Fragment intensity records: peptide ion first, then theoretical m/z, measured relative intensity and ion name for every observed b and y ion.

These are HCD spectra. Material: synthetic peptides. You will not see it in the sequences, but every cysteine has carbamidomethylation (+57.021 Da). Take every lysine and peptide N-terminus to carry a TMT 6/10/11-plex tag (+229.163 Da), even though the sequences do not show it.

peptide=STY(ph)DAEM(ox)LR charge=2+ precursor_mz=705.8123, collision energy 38
- 175.119|100 [y1]
- 776.307|76 [b4]
- 976.386|44 [b6]
- 847.344|32 [b5]
- 317.202|27 [b1]
- 288.203|24 [y2]
- 635.318|17 [y5]
- 418.250|9 [b2]
- 661.280|8 [b3]
- 435.238|6 [y3]
- 1123.422|6 [b7]
- 1236.506|4 [b8]
- 564.281|2 [y4]
- 993.375|2 [y7]

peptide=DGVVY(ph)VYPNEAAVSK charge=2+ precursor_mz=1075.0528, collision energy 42
- 501.287|100 [b3]
- 600.355|69 [b4]
- 402.219|60 [b2]
- 463.308|57 [y2]
- 843.385|54 [b5]
- 345.197|52 [b1]
- 376.276|34 [y1]
- 562.376|25 [y3]
- 1044.589|24 [y8]
- 942.453|21 [b6]
- 633.413|20 [y4]
- 704.450|17 [y5]
- 1105.517|12 [b7]
- 1207.652|7 [y9]
- 833.493|6 [y6]
- 947.536|3 [y7]
- 1306.720|2 [y10]

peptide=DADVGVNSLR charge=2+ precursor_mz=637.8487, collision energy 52
- 531.261|100 [b3]
- 175.119|89 [y1]
- 345.197|48 [b1]
- 687.351|45 [b5]
- 416.234|14 [b2]
- 630.330|14 [b4]
- 744.436|10 [y7]
- 288.203|7 [y2]
- 375.235|7 [y3]
- 786.419|4 [b6]
- 489.278|3 [y4]
- 645.368|2 [y6]
- 900.462|2 [b7]
- 930.500|2 [y9]

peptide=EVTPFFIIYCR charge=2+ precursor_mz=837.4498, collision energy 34
- 359.213|100 [b1]
- 559.329|63 [b3]
- 458.281|61 [b2]
- 175.119|34 [y1]
- 1115.571|27 [y8]
- 950.518|23 [b6]
- 803.450|19 [b5]
- 1063.603|15 [b7]
- 498.213|12 [y3]
- 1216.618|12 [y9]
- 1315.687|9 [y10]
- 335.150|8 [y2]
- 611.297|8 [y4]
- 1176.687|7 [b8]
- 724.381|5 [y5]
- 871.449|5 [y6]
- 1018.518|2 [y7]
- 1339.750|2 [b9]

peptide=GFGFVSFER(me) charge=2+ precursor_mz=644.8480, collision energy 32
- 189.135|100 [y1]
- 287.192|18 [b1]
- 638.350|17 [b4]
- 1100.561|16 [b8]
- 737.418|13 [b5]
- 824.450|11 [b6]
- 434.260|10 [b2]
- 491.282|7 [b3]
- 552.278|6 [y4]
- 855.436|6 [y7]
- 971.519|5 [b7]
- 651.346|4 [y5]
- 1002.504|4 [y8]
- 318.177|3 [y2]
- 465.246|2 [y3]
- 798.414|2 [y6]

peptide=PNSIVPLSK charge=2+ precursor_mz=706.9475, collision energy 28
- 673.445|100 [y4]
- 740.450|61 [b5]
- 641.382|48 [b4]
- 528.298|26 [b3]
- 772.513|26 [y5]
- 463.308|16 [y2]
- 376.276|12 [y1]
- 441.266|9 [b2]
- 972.629|6 [y7]
- 885.597|5 [y6]
- 950.587|5 [b7]
- 1037.619|4 [b8]
- 576.392|3 [y3]
- 1086.672|3 [y8]
- 837.503|2 [b6]

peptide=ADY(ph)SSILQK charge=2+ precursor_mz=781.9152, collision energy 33
- 376.276|100 [y1]
- 416.234|97 [b2]
- 504.334|64 [y2]
- 617.418|59 [y3]
- 301.207|50 [b1]
- 1059.496|29 [b7]
- 946.412|25 [b6]
- 1147.596|24 [y7]
- 1187.555|24 [b8]
- 1262.623|18 [y8]
- 833.328|17 [b5]
- 659.264|16 [b3]
- 730.502|16 [y4]
- 817.534|15 [y5]
- 904.567|13 [y6]
- 746.296|12 [b4]